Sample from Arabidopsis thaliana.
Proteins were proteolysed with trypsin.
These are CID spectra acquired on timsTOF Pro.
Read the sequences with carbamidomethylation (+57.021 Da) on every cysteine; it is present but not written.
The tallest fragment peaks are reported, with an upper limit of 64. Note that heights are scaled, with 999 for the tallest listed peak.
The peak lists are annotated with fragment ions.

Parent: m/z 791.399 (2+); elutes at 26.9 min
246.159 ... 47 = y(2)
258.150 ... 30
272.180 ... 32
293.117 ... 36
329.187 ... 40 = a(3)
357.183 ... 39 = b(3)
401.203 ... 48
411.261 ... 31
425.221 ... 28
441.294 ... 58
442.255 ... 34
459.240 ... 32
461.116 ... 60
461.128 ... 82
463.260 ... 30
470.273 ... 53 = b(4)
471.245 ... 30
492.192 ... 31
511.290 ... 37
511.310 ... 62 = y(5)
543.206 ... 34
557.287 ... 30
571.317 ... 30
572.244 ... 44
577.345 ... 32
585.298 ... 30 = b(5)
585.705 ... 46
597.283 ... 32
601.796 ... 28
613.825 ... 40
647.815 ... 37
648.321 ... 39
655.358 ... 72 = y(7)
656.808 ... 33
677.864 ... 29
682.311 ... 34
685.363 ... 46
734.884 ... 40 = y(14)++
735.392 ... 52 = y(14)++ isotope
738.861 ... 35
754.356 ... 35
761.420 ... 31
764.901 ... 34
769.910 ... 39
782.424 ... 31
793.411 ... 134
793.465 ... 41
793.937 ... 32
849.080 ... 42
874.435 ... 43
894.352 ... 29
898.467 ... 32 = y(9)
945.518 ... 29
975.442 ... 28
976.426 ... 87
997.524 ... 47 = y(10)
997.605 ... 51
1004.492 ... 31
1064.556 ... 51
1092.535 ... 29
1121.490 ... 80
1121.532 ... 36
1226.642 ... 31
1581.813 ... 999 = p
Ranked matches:
- [+42.0106]-AKDLDVNESGPPAAR 90%
Modified residues: acetylation on the N-terminus | Molecular formula: C66H108N20O25 | Monoisotopic mass: 1580.7794 Da | Intensity explained: 42% | Residues whose order the peaks leave open: K2-D3, N7-E8, S9-G10, P11-A13, A14-R15